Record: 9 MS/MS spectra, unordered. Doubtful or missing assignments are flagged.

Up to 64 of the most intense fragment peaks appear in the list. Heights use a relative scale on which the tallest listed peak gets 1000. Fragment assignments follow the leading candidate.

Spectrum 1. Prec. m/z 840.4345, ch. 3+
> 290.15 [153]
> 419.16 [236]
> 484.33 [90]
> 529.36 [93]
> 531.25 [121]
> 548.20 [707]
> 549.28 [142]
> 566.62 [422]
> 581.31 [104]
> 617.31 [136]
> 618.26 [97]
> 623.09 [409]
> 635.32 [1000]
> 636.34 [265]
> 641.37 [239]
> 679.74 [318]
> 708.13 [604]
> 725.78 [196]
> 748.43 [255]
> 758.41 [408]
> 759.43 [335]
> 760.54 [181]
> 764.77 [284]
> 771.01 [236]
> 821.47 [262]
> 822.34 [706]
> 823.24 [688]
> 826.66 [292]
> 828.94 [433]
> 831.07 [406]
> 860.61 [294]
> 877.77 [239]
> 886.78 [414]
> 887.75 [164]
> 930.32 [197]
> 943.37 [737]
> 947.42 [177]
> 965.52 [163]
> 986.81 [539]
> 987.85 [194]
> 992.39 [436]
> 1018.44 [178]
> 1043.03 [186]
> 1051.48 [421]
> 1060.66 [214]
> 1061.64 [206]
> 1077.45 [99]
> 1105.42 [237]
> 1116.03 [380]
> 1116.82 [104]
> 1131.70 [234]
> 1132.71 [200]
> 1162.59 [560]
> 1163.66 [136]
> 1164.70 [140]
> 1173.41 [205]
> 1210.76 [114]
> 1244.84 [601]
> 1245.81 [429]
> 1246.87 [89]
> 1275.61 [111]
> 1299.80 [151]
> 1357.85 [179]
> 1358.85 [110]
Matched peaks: y_2 290.15, y_3 419.16, y_4-17 or b_8(2+) 531.25, y_4 548.20, y_4+i 549.28, b_9(2+) 566.62, y_5-18 617.31, b_10(2+) 623.09, y_5 635.32, y_5+i 636.34, b_11(2+) 679.74, b_12(2+) 708.13, y_6 748.43, b_13(2+) 764.77, b_14(2+) 822.34, b_15(2+) 886.78, b_16(2+) 943.37, b_7 947.42, b_17(2+) 986.81, y_8 992.39, b_18(2+) 1051.48, b_8 1060.66, y_9 1105.42, b_19(2+) 1116.03, b_9 1131.70, b_9+i 1132.71, y_10 1162.59, y_10+i 1163.66, b_20(2+) 1173.41, b_10 1244.84, b_10+i 1245.81, y_11 1275.61, b_11 1357.85, b_11+i 1358.85
Assignment: YKE[Carbamidomethyl]LQDIIAILGLDELSEEDR (doubtful); alternatively [Carbamidomethyl]-YKELQDIIAILGLDELSEEDR (doubtful); alternatively YKELQD[Carbamidomethyl]IIAILGLDELSEEDR (doubtful); alternatively YK[Carbamidomethyl]ELQDIIAILGLDELSEEDR (doubtful)
Neutral mass: 2518.282 Da

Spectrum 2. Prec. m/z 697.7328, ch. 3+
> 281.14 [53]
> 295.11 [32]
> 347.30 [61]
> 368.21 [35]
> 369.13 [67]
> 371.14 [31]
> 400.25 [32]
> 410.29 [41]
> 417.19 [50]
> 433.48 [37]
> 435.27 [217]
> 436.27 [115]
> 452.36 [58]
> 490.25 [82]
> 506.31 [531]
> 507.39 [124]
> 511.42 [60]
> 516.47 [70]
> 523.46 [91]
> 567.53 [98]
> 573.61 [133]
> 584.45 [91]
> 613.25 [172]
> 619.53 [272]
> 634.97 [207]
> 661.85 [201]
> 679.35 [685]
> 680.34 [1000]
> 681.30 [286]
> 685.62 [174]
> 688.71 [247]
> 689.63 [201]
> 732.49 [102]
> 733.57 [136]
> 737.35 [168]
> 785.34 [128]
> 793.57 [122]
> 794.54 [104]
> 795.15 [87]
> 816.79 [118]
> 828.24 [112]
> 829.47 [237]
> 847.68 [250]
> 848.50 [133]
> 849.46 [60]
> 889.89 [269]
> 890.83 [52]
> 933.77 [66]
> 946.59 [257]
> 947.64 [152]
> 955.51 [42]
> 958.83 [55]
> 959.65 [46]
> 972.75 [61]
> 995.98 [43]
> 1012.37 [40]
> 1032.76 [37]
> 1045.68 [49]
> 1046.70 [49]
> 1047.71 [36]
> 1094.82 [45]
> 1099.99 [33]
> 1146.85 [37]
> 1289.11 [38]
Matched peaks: b_3 371.14, y_3-18 417.19, y_3 435.27, y_4 506.31, y_4+i 507.39, y_9(2+) 523.46, b_10(2+) 573.61, y_5 619.53, y_11-18(2+) 634.97, b_12(2+) 680.34, y_6 732.49, b_13(2+) 737.35, b_14(2+) 793.57, y_7-18 or b_15(2+) 829.47, y_8 946.59, y_8+i 947.64, y_9 1045.68
Assignment: [Carbamidomethyl]-LSIFETGIKVVDLLAPYR (doubtful); alternatively LSIFE[Carbamidomethyl]TGIKVVDLLAPYR (doubtful); alternatively LSIFETGIK[Carbamidomethyl]VVDLLAPYR (doubtful)
Neutral mass: 2090.177 Da

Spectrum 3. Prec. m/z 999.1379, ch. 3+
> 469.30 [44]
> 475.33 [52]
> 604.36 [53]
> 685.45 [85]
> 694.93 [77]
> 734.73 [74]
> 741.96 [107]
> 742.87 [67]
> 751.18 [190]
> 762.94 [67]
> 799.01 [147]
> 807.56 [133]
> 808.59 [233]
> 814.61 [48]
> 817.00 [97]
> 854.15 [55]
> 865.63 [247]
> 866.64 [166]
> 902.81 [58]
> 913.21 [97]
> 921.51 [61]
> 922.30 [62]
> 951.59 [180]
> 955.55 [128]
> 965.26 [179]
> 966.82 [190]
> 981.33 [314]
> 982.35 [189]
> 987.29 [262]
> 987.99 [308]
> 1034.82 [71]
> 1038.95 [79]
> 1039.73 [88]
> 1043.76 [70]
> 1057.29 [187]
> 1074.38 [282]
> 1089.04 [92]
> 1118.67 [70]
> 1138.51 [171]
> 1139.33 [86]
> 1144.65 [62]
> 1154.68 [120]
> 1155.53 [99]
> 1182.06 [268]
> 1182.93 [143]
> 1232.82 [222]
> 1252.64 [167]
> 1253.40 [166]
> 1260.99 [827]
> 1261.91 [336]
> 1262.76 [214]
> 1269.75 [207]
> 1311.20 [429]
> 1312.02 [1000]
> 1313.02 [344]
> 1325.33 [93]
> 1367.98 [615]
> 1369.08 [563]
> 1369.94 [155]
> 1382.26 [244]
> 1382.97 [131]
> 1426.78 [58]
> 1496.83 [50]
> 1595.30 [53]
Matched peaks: y_5 475.33, y_6 604.36, b_14-18(2+) 741.96, b_14(2+) 751.18, b_15(2+) 807.56, y_8 808.59, y_9 865.63, y_9+i 866.64, b_17(2+) 921.51, b_18(2+) 965.26, y_10 966.82, y_20(2+) 1038.95, y_21(2+) 1074.38, y_22(2+) 1138.51, y_12 1154.68, y_12+i 1155.53, y_23(2+) 1182.06, y_25(2+) 1260.99, y_13 1269.75, y_26(2+) 1311.20, b_26(2+) 1325.33, y_27(2+) 1367.98, y_14 1382.97
Assignment: NM[Oxidation]ITGTSQADC[Carbamidomethyl]AVLIIDSTTGGFEAGISK + a sodium ion in place of a proton (+21.982 Da) (site open) (fairly confident)
Neutral mass: 2994.392 Da

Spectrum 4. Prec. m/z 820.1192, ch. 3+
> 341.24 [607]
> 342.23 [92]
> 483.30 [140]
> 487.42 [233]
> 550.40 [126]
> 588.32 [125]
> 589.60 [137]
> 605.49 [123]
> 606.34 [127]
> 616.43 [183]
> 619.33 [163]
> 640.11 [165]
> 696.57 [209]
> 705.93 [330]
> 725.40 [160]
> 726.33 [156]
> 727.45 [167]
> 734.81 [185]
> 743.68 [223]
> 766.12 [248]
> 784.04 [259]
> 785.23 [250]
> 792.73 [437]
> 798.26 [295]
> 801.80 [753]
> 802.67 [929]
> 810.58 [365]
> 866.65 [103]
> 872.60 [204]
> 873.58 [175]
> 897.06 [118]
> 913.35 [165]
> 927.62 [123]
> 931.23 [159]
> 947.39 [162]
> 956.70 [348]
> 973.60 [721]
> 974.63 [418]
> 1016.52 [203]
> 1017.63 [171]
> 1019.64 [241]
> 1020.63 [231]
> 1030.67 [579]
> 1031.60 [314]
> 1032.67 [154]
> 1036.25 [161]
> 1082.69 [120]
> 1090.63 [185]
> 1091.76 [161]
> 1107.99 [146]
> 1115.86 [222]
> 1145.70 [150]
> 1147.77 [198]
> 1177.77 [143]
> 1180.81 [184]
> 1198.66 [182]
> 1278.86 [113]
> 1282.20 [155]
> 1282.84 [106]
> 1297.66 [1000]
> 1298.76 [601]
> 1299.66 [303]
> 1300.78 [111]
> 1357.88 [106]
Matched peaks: y_9(2+) 487.42, y_5-17 588.32, y_11(2+) 589.60, y_5 605.49, y_12(2+) 640.11, b_14-18(2+) 705.93, b_7 727.45, b_15(2+) 743.68, y_17(2+) 866.65, b_19(2+) 927.62, y_9 973.60, y_9+i 974.63, y_10 1030.67, y_10+i 1031.60, y_22(2+) 1115.86, b_23-18(2+) 1147.77, y_11 1177.77
Assignment: VETGVIKPGTVVTFGPTGLT[Formyl]TEVK (doubtful); alternatively VETGVIKPGTVVTFGPTGLTT[Formyl]EVK (doubtful)
Neutral mass: 2457.336 Da

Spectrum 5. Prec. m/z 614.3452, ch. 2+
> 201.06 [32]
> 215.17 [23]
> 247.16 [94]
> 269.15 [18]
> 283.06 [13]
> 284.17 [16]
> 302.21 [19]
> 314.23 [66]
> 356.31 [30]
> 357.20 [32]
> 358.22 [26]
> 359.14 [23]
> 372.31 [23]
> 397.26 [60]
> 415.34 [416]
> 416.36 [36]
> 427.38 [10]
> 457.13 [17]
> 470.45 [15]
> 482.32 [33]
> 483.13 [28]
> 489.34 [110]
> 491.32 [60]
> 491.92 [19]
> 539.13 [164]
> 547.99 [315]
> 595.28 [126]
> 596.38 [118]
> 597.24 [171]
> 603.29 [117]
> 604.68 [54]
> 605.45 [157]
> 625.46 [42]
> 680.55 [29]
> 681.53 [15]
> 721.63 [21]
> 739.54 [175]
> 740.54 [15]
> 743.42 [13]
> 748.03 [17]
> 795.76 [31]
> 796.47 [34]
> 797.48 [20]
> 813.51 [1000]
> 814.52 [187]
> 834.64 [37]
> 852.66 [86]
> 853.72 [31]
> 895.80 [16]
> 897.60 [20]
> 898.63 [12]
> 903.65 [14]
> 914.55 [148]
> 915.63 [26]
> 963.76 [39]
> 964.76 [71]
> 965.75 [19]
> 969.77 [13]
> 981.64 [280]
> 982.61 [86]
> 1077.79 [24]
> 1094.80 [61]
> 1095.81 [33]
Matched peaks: b_2 201.06, y_2 247.16, b_3 314.23, b_4-18 397.26, b_4 415.34, b_4+i 416.36, y_4 489.34, y_5 603.29, prec-18(2+) 605.45, b_6 625.46, b_7-18 721.63, b_7 739.54, b_7+i 740.54, y_7-17 796.47, y_7-17+i 797.48, y_7 813.51, y_7+i 814.52, b_8-18 834.64, b_8 852.66, b_8+i 853.72, y_8 914.55, y_8+i 915.63, b_9-18 963.76, b_9 981.64, b_9+i 982.61, b_10-17 1077.79, b_10 1094.80, b_10+i 1095.81
Assignment: SLLTPLNLEID (confident)
Elemental formula: C55H94N12O19
Bond coverage: 8 of 10
Neutral mass: 1226.676 Da
Order taken from the database: S1-L2, P5-L6

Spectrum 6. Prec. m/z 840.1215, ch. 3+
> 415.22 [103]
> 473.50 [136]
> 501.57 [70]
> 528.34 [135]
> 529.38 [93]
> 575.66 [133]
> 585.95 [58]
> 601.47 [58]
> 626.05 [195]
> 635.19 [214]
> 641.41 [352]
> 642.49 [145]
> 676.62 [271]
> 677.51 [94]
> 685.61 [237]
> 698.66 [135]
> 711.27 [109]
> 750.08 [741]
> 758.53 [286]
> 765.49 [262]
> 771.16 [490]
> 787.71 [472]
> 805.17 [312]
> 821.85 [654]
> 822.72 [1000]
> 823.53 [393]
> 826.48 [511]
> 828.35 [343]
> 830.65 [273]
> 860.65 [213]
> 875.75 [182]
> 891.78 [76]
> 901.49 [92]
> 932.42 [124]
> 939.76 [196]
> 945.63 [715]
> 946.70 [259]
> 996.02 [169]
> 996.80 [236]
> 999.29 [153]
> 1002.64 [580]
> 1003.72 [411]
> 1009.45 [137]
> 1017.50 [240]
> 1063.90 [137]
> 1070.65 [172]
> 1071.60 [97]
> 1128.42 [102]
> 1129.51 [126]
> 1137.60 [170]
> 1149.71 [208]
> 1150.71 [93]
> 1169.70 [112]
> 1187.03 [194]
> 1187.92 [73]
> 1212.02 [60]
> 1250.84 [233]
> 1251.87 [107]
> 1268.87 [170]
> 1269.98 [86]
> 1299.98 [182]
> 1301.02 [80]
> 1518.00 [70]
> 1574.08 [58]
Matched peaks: b_4 415.22, y_9(2+) 473.50, b_5 528.34, y_11(2+) 575.66, y_12(2+) or b_12-18(2+) 626.05, b_12(2+) 635.19, b_6 641.41, b_6+i 642.49, b_13-18(2+) 676.62, b_13(2+) 685.61, b_14-18(2+) 750.08, b_15(2+) 787.71, y_17(2+) 875.75, y_18(2+) 939.76, y_9 945.63, y_9+i 946.70, y_19(2+) 996.02, y_10 1002.64, y_10+i 1003.72, b_10 1070.65, b_10+i 1071.60, y_11 1149.71, y_11+i 1150.71, b_11 1169.70, y_12 1250.84, y_12+i 1251.87, b_12 1268.87, b_12+i 1269.98, b_15 1574.08
Assignment: [Formyl]-VETGILKPGM[Oxidation]VVTFGPTGLTTEVK (leaning); alternatively VET[Formyl]GILKPGM[Oxidation]VVTFGPTGLTTEVK (doubtful)
Neutral mass: 2517.343 Da

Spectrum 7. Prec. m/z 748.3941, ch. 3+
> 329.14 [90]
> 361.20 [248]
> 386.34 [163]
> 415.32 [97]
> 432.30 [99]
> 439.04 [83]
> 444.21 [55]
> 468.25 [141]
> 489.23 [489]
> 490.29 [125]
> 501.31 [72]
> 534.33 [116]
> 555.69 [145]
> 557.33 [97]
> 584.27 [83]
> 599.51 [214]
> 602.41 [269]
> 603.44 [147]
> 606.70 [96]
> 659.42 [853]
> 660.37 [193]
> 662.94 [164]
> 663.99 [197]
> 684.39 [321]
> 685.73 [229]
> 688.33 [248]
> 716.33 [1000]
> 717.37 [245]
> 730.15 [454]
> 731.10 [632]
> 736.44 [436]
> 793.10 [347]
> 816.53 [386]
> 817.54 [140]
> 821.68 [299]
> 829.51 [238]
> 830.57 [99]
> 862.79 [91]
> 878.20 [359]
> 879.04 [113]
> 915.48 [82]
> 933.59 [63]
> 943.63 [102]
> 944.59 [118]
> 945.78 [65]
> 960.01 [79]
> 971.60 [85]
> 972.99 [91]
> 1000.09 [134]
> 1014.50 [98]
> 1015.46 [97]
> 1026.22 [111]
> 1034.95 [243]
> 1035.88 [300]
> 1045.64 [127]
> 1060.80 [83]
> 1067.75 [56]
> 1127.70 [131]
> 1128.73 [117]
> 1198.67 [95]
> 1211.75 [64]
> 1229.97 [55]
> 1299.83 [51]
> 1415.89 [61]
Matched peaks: y_2 361.20, y_7(2+) 415.32, b_5 468.25, y_3 489.23, y_3+i 490.29, y_4-18 584.27, y_4 602.41, y_5 659.42, y_5+i 660.37, b_7 688.33, y_6 716.33, y_6+i 717.37, b_16(2+) 793.10, b_8 816.53, b_8+i 817.54, b_17(2+) 821.68, y_7 829.51, y_7+i 830.57, b_18(2+) 878.20, y_8 944.59, y_8+i 945.78, b_10 1014.50, b_20-18(2+) 1026.22, b_20(2+) 1034.95, y_9 1045.64, b_11 1127.70, b_11+i 1128.73, b_12 1198.67, y_11-18 1211.75, b_13 1299.83
Assignment: IPSAVGYQPTLATDLGGLQE[Carbamidomethyl]R (leaning)
Neutral mass: 2242.160 Da

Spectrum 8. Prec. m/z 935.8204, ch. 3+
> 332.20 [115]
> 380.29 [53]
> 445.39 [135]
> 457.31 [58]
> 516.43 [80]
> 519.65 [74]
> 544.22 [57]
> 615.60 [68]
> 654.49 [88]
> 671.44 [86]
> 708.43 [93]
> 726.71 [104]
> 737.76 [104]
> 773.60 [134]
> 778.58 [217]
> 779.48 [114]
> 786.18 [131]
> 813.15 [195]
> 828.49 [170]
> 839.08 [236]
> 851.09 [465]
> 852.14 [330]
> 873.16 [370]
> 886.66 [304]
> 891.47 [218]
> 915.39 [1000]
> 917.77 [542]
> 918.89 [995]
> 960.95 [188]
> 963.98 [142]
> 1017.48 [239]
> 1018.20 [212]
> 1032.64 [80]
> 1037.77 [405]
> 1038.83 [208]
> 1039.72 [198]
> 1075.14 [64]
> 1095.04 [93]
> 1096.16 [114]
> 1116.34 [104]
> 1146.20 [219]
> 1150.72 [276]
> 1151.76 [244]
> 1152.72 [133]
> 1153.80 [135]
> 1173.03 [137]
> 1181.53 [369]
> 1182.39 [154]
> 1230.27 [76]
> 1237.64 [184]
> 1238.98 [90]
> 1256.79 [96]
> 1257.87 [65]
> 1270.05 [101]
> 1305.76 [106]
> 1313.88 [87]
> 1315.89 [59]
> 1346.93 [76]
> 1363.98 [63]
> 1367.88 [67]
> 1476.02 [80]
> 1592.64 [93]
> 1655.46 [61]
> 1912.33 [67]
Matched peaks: y_3 332.20, y_4 445.39, y_5 516.43, y_9(2+) 519.65, y_6 615.60, b_8 773.60, y_7 778.58, y_7+i 779.48, b_16(2+) 828.49, b_9 886.66, y_17(2+) 960.95, y_18(2+) 1017.48, y_9 1037.77, y_9+i 1038.83, b_20(2+) 1096.16, y_10 1150.72, y_10+i 1151.76, b_22(2+) or y_21(2+) 1181.53, b_23(2+) 1237.64, b_12 1256.79, b_12+i 1257.87, b_13 1313.88, y_12-18 1346.93
Assignment: TAVATDTILNQQGQN[Deamidated]VIC[Carbamidomethyl]VYVAIGQK (doubtful); alternatively TAVATDTILNQQGQ[Deamidated]NVIC[Carbamidomethyl]VYVAIGQK (doubtful); alternatively TAVATDTILN[Deamidated]QQGQNVIC[Carbamidomethyl]VYVAIGQK (doubtful); alternatively TAVATDTILNQ[Deamidated]QGQNVIC[Carbamidomethyl]VYVAIGQK (doubtful)
Neutral mass: 2804.439 Da

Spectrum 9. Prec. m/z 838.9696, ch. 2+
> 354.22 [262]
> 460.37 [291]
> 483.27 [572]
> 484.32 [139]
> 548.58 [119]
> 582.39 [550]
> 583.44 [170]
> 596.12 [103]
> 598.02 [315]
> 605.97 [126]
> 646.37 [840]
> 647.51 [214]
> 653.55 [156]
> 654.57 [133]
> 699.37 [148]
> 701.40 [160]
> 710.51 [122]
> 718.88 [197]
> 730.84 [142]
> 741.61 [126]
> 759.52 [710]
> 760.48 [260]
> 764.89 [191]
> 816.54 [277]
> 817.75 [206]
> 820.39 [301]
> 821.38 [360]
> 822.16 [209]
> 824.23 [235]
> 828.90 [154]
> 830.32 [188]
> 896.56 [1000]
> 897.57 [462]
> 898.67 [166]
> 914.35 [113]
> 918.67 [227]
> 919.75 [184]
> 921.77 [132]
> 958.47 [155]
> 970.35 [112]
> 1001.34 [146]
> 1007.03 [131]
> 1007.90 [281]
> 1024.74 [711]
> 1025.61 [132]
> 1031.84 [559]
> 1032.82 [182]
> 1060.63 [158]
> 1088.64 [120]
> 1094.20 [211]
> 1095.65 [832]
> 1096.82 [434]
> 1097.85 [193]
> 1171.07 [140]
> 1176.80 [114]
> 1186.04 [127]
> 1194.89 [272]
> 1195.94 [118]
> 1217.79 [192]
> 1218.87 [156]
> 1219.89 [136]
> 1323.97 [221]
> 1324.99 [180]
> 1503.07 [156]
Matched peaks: b_3 354.22, y_4 460.37, b_4 483.27, b_4+i 484.32, y_10(2+) 548.58, b_5 582.39, b_5+i 583.44, y_11(2+) 598.02, y_6 646.37, y_6+i 647.51, b_6 653.55, y_13(2+) 718.88, y_7 759.52, y_7+i 760.48, prec-18(2+) 830.32, y_8 896.56, y_8+i 897.57, b_8 918.67, y_9 1024.74, y_9+i 1025.61, b_9 1031.84, b_9+i 1032.82, b_10 1088.64, y_10 1095.65, y_10+i 1096.82, y_11-18 1176.80, y_11 1194.89, y_11+i 1195.94, b_11 1217.79, b_11+i 1218.87, y_12 1323.97, y_12+i 1324.99, b_14 1503.07
Assignment: [Formyl]-LVLEVAQHLGESVVR (fairly confident)
Elemental formula: C74H125N21O23
Bond coverage: 11 of 14
Neutral mass: 1675.925 Da
Order taken from the database: L1-V2, S12-V14

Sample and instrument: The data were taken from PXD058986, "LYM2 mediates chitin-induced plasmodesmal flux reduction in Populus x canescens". The sample originates from Populus tremula x Populus alba. The study asks whether poplar LYM2 paralogs and PcLYM2-2 splice variants are made as proteins and bind chitin. Leaf protein extracts of soil-grown grey poplar were enriched on chitin magnetic beads, and the pull-downs were separated by SDS-PAGE, digested in-gel and analysed by LC-MS/MS; there is no control group. Protease: trypsin. What were the spectra measured on? LTQ Orbitrap Velos. Fragment tolerance: 0.5 m/z.